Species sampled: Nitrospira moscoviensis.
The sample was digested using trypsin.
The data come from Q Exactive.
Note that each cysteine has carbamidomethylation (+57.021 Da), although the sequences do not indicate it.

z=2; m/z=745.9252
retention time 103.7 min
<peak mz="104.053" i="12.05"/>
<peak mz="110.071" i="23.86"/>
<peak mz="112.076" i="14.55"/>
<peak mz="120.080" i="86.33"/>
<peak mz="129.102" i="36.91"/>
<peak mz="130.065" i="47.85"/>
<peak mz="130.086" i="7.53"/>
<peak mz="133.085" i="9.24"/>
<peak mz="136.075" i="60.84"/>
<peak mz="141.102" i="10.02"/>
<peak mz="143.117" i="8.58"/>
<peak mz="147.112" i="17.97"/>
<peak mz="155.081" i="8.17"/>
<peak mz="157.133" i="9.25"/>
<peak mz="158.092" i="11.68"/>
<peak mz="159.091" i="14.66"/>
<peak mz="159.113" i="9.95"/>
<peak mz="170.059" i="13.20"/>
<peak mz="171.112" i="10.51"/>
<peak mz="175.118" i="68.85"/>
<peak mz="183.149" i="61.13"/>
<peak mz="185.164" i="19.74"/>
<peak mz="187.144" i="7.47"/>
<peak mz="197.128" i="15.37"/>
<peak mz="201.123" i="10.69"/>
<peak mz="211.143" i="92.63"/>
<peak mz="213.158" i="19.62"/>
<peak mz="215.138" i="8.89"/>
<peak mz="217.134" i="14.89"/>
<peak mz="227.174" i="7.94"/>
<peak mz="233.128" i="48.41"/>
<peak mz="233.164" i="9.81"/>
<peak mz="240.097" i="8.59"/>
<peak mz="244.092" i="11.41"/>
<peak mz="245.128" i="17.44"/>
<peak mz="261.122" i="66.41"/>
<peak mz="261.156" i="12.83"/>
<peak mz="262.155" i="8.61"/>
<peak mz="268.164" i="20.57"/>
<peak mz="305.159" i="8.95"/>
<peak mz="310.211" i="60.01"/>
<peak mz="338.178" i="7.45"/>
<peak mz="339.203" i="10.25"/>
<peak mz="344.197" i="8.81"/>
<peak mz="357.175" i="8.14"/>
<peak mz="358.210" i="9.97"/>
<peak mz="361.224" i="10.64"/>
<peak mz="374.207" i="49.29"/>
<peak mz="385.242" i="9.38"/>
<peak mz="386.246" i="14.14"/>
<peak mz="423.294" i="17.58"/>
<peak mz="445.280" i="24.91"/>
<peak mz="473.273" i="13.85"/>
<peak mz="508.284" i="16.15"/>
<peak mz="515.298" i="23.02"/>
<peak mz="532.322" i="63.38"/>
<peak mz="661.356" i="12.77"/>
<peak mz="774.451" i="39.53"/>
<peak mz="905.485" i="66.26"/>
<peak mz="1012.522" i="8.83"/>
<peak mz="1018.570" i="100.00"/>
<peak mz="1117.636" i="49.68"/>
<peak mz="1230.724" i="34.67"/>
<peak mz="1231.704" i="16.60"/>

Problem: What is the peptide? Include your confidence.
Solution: YPLVLMLEPLFR
Match confidence: confident, 99%

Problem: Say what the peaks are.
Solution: 175.12 y1; 532.32 y4; 661.36 y5; 774.45 y6; 905.49 y7; 1018.57 y8; 1117.64 y9; 1230.72 y10; 261.12 b2; 374.21 b3; 473.27 b4; 158.09 y1-17; 305.16 y2-17; 515.30 y4-17; 233.13 a2; 445.28 a4; 183.15 int(PL-28); 185.16 int(LV-28); 211.14 int(PL); 213.16 int(LV); 217.13 int(LM-28); 233.16 int(LF-28); 245.13 int(LM); 261.16 int(LF); 310.21 int(PLV); 344.20 int(VLM); 358.21 int(PLF); 423.29 int(PLVL); 104.05 immonium M; 120.08 immonium F; 136.08 immonium Y

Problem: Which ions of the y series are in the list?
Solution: y1, y4, y5, y6, y7, y8, y9 and y10.

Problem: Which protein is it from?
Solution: Radical SAM protein (NITMOv2_0728, A0A0K2G8I2), residues 26 to 37.